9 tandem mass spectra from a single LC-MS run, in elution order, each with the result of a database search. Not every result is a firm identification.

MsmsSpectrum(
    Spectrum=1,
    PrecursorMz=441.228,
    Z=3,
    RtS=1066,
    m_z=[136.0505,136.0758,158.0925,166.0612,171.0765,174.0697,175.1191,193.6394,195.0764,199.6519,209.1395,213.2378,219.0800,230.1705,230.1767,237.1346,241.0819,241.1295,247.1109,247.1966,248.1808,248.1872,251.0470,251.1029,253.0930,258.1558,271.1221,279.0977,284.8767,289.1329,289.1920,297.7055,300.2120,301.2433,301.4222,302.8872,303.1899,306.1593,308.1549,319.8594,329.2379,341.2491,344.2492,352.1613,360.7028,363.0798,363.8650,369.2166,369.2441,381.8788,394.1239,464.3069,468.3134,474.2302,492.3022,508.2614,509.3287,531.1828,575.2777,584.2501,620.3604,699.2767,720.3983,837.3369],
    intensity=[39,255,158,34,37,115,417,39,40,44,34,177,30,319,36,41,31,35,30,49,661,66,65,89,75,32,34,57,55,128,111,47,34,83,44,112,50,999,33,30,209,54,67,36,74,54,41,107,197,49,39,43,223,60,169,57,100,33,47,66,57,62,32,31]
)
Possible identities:
#1 (tmt)-RVHDYDMR as its M+1 isotope	secure
Modifications: a TMT 6/10/11-plex tag on the N-terminus; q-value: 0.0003; From protein: YTH domain-containing protein 1 (Ythdc1, E9Q5K9)
Interpreted peaks:
136.0758 → imm(Y)
158.0925 → y(1)-NH3
175.1191 → y(1)
193.6394 → b(1)++
209.1395 → VH-CO internal
230.1705 → tag ion
237.1346 → VH internal
251.1029 → DY-CO internal
253.0930 → HD internal
279.0977 → DY internal
289.1329 → y(2)-NH3
303.1899 → b(3)-NH3++
306.1593 → y(2)
352.1613 → VHD internal
360.7028 → b(4)-NH3++
369.2166 → b(4)++
394.1239 → DYD internal
468.3134 → b(2)-NH3
508.2614 → b(6)++
531.1828 → HDYD internal
584.2501 → y(4)
699.2767 → y(5)
720.3983 → b(4)-NH3

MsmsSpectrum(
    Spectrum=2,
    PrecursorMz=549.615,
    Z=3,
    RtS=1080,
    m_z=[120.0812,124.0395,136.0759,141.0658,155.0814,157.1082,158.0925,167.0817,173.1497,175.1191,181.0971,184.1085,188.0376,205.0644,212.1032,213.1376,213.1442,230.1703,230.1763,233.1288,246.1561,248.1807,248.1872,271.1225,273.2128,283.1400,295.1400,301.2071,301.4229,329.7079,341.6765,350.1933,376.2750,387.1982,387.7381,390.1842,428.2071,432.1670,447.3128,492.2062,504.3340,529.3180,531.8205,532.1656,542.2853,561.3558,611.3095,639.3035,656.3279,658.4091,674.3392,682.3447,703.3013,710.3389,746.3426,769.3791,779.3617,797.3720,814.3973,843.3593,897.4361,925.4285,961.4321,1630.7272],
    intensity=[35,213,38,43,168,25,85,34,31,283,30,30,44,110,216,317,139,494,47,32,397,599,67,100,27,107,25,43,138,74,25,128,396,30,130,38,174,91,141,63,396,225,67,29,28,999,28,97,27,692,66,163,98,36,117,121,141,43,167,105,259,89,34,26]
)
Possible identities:
#1 GM(ox)MRPNASQPGGAK(tmt)	secure
Modifications: oxidation on M2 and a TMT 6/10/11-plex tag on K14; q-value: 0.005; From protein: IQ motif and SEC7 domain-containing protein 2 (Iqsec2, Q5DU25)
Interpreted peaks:
141.0658 → b(2)-CH4SO
205.0644 → b(2)
212.1032 → PGG internal
230.1703 → tag ion
283.1400 → PNA internal
329.7079 → y(5)++
376.2750 → y(1)
428.2071 → b(4)-CH4SO
447.3128 → y(2)
492.2062 → b(4)
504.3340 → y(3)
561.3558 → y(4)
639.3035 → b(6)-CH4SO
658.4091 → y(5)
703.3013 → b(6)
710.3389 → b(7)-CH4SO
797.3720 → b(8)-CH4SO
843.3593 → b(8)-H2O
925.4285 → b(9)-CH4SO

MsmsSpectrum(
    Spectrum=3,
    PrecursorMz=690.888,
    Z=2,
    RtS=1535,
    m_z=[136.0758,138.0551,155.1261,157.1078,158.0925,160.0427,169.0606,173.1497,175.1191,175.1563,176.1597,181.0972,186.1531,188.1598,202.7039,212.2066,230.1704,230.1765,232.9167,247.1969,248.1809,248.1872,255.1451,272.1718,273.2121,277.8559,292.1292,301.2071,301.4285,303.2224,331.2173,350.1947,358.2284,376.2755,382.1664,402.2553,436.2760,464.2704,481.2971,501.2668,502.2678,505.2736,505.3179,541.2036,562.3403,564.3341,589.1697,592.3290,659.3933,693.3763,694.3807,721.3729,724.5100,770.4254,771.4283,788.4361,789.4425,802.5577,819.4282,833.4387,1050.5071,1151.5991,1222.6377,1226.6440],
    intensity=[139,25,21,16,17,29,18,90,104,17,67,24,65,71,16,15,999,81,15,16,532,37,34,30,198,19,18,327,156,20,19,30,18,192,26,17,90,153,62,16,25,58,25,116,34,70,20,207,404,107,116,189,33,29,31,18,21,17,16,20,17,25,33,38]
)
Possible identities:
#1 (tmt)-AYQEPGEK(tmt) as its M+1 isotope	secure
Modifications: a TMT 6/10/11-plex tag on the N-terminus and a TMT 6/10/11-plex tag on K8; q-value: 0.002; From protein: Paraneoplastic antigen Ma3 homolog (Pnma3, Q8JZW8)
Interpreted peaks:
136.0758 → imm(Y)
230.1704 → tag ion
273.2121 → a(1)
301.2071 → b(1)
376.2755 → y(1)
436.2760 → a(2)
464.2704 → b(2)
505.3179 → y(2)
562.3403 → y(3)
564.3341 → a(3)
592.3290 → b(3)
659.3933 → y(4)
693.3763 → a(4)
694.3807 → a(4) isotope
721.3729 → b(4)
770.4254 → y(5)-H2O
771.4283 → y(5)-H2O isotope
788.4361 → y(5)
789.4425 → y(5) isotope

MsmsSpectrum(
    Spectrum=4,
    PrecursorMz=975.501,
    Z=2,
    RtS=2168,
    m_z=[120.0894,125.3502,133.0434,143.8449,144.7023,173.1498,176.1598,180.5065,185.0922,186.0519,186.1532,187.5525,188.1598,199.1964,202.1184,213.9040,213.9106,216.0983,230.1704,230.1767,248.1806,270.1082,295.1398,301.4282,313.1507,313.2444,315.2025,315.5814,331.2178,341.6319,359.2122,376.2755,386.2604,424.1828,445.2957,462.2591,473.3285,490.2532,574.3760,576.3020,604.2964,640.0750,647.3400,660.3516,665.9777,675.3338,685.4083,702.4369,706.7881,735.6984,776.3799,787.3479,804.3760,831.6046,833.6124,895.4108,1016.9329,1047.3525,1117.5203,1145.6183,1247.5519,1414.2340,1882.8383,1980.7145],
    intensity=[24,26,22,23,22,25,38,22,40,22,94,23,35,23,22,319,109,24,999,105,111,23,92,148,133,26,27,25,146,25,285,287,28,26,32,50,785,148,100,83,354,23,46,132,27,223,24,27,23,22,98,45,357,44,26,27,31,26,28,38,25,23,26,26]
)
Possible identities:
#1 (tmt)-EMNAEPSQMQTPK(tmt) as its M+1 isotope	secure
Modifications: a TMT 6/10/11-plex tag on the N-terminus and a TMT 6/10/11-plex tag on K13; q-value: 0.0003; From protein: Partitioning defective 3 homolog (Pard3, Q99NH2)
Interpreted peaks:
185.0922 → PS internal
216.0983 → SQ internal
230.1704 → tag ion
295.1398 → PSQ-H2O internal
313.1507 → PSQ internal
331.2178 → a(1)
359.2122 → b(1)
376.2755 → y(1)
462.2591 → a(2)
473.3285 → y(2)
490.2532 → b(2)
574.3760 → y(3)
576.3020 → a(3)
604.2964 → b(3)
647.3400 → a(4)
675.3338 → b(4)
685.4083 → y(4)-NH3
702.4369 → y(4)
776.3799 → a(5)
787.3479 → b(5)-NH3
804.3760 → b(5)
1145.6183 → y(8)
1247.5519 → b(9)

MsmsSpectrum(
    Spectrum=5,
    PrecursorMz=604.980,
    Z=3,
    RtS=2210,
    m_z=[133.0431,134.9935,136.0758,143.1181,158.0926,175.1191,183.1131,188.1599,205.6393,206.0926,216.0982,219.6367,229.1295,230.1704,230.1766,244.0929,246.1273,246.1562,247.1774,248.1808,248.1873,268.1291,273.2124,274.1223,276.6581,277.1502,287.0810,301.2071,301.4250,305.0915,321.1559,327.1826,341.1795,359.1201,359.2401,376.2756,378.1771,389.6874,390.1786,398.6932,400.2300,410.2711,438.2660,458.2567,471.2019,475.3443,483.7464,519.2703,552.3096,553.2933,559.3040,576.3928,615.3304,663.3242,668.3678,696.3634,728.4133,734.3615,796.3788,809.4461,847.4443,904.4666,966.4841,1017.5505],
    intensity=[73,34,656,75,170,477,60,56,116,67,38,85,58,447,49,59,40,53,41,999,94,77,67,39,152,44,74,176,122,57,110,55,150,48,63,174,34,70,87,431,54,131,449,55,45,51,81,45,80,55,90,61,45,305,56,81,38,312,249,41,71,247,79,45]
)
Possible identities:
#1 (tmt)-AHNQ(deam)DLGLAGSC(cam)LAR	uncertain
#2 (tmt)-AHN(deam)QDLGLAGSC(cam)LAR	uncertain
Too few site-determining ions to place the modification firmly.
From protein: Collagen alpha-2(IV) chain (Col4a2, P08122)
Interpreted peaks for the leading candidate:
133.0431 → imm(C(cam))
158.0926 → y(1)-NH3
175.1191 → y(1)
216.0982 → AGS internal
219.6367 → b(2)++
229.1295 → y(2)-NH3
230.1704 → tag ion
244.0929 → NQ(deam) internal
246.1273 → C(cam)L-CO internal
246.1562 → y(2)
273.2124 → a(1)
274.1223 → C(cam)L internal
276.6581 → b(3)++
287.0810 → GSC(cam)-H2O internal
301.2071 → b(1)
305.0915 → GSC(cam) internal
341.1795 → b(4)++
359.1201 → NQ(deam)D internal
359.2401 → y(3)
389.6874 → b(5)-H2O++
390.1786 → b(5)-NH3++
398.6932 → b(5)++
410.2711 → a(2)
438.2660 → b(2)
483.7464 → b(7)++
519.2703 → y(4)
552.3096 → b(3)
663.3242 → y(6)
734.3615 → y(7)
796.3788 → b(5)
847.4443 → y(8)
904.4666 → y(9)
966.4841 → b(7)
1017.5505 → y(10)

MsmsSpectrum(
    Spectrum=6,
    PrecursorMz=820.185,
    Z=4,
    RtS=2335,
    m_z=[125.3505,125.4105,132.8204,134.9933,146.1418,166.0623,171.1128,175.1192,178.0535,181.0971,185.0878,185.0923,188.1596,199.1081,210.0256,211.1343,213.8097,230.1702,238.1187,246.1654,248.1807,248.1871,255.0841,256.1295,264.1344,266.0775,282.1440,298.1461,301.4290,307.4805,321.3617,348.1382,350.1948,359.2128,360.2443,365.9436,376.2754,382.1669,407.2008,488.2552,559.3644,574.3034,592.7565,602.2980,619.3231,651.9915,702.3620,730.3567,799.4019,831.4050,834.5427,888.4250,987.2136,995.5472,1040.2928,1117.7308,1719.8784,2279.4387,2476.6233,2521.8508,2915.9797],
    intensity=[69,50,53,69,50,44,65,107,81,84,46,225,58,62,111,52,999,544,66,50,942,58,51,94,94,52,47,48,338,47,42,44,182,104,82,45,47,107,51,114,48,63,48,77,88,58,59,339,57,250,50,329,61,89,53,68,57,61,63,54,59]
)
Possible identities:
#1 (tmt)-EENQTGPTTTPSDTQDLDMK(tmt)K(tmt)PR as its M+1 isotope	probable
Modifications: a TMT 6/10/11-plex tag on the N-terminus, a TMT 6/10/11-plex tag on K20 and a TMT 6/10/11-plex tag on K21; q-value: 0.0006; From protein: Paralemmin-1 (Palm, Q9Z0P4)
Interpreted peaks:
175.1192 → y(1)
230.1702 → tag ion
359.2128 → b(1)
488.2552 → b(2)
559.3644 → y(5)++
574.3034 → a(3)
602.2980 → b(3)
702.3620 → a(4)
730.3567 → b(4)
831.4050 → b(5)
888.4250 → b(6)
1117.7308 → y(5)

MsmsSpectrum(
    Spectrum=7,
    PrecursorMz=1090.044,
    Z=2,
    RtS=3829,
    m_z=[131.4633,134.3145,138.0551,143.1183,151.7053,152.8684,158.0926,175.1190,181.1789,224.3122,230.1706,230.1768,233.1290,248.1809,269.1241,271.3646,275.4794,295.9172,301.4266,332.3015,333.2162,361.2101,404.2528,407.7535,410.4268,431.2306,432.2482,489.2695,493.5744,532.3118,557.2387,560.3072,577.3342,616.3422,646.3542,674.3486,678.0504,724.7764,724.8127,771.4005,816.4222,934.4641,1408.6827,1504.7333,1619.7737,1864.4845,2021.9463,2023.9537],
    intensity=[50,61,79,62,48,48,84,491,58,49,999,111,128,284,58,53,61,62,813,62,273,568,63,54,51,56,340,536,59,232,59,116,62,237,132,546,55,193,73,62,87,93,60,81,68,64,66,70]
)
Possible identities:
#1 (tmt)-MAGANPYLGEEAEGLAAER as its M+1 isotope	secure
Modifications: a TMT 6/10/11-plex tag on the N-terminus; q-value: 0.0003; From protein: T-box brain protein 1 (Tbr1, Q64336)
Interpreted peaks:
158.0926 → y(1)-NH3
175.1190 → y(1)
230.1706 → tag ion
333.2162 → a(1)
361.2101 → b(1)
404.2528 → a(2)
431.2306 → PYLG internal
432.2482 → b(2)
489.2695 → b(3)
532.3118 → a(4)
560.3072 → b(4)
616.3422 → y(6)
646.3542 → a(5)
674.3486 → b(5)
771.4005 → b(6)
816.4222 → y(8)
934.4641 → b(7)
1504.7333 → y(14)

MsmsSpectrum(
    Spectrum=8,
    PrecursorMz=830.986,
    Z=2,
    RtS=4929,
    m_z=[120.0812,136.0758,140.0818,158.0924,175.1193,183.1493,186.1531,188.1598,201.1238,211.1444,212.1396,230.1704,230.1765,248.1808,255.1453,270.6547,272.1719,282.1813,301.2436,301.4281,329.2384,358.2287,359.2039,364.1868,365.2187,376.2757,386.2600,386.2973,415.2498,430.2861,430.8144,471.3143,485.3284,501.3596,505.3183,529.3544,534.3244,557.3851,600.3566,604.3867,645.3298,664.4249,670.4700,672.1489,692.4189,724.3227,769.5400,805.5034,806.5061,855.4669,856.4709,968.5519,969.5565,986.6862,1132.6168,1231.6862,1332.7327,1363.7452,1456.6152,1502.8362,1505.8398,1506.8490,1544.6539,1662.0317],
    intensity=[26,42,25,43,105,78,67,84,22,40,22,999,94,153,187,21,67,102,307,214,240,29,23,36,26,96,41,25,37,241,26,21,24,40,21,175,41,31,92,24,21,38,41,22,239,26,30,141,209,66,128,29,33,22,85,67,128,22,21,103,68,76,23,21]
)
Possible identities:
#1 (tmt)-VTVYLPLATNSPR as its M+1 isotope	secure
Modifications: a TMT 6/10/11-plex tag on the N-terminus; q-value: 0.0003; From protein: Reelin (Reln, Q60841)
Interpreted peaks:
136.0758 → imm(Y)
158.0924 → y(1)-NH3
175.1193 → y(1)
230.1704 → tag ion
255.1453 → y(2)-NH3
272.1719 → y(2)
282.1813 → PLA internal
301.2436 → a(1)
329.2384 → b(1)
359.2039 → y(3)
364.1868 → TVY internal
430.2861 → b(2)
501.3596 → a(3)
529.3544 → b(3)
645.3298 → y(6)
664.4249 → a(4)
692.4189 → b(4)
805.5034 → b(5)
806.5061 → b(5) isotope
855.4669 → y(8)
856.4709 → y(8) isotope
968.5519 → y(9)
969.5565 → y(9) isotope

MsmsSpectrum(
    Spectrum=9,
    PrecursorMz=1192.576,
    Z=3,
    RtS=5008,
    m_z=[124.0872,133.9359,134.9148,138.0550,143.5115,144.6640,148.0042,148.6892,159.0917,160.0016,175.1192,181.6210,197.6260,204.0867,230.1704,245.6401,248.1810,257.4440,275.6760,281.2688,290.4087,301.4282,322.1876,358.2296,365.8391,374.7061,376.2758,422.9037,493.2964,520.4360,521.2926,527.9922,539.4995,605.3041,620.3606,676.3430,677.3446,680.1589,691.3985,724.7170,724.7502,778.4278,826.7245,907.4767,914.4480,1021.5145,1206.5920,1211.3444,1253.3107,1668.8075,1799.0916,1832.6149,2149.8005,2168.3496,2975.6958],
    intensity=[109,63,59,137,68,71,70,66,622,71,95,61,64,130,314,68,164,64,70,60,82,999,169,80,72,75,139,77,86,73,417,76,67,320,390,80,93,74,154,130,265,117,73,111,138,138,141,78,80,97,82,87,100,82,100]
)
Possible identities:
#1 (tmt)-AGYVASENGQWATDDIPDNLNSIHTAPGEFR as its M+1 isotope	uncertain
#2 (tmt)-AGYVASENGQWATDDIPDN(deam)LNSIHTAPGEFR	outside chance
#3 (tmt)-AGYVASENGQWATDDIPDNLN(deam)SIHTAPGEFR	outside chance
The 1 Da shift has two readings: isotope or deamidation.
From protein: Double-stranded RNA-specific adenosine deaminase (Adar, Q99MU3)
Interpreted peaks for the leading candidate:
159.0917 → imm(W)
175.1192 → y(1)
230.1704 → tag ion
322.1876 → y(2)
358.2296 → b(2)
493.2964 → a(3)
521.2926 → b(3)
605.3041 → y(5)
620.3606 → b(4)
676.3430 → y(6)
677.3446 → y(6) isotope
691.3985 → b(5)
778.4278 → b(6)
907.4767 → b(7)
914.4480 → y(8)
1021.5145 → b(8)
1206.5920 → b(10)

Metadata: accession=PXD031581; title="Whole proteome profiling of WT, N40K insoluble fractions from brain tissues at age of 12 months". The sample is from Mus musculus. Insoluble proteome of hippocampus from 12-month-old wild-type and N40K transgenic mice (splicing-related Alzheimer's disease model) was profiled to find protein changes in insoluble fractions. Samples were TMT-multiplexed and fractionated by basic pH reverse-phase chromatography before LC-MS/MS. The sample: run type: fraction series; material: hippocampus; time: 12 months of age; extract: RIPA-insoluble fraction (8 M urea, 2% SDS); tmt mix: wild type and N40K transgenic; fraction: 32. Digestion was done with trypsin. Measured on Q Exactive HF (HCD).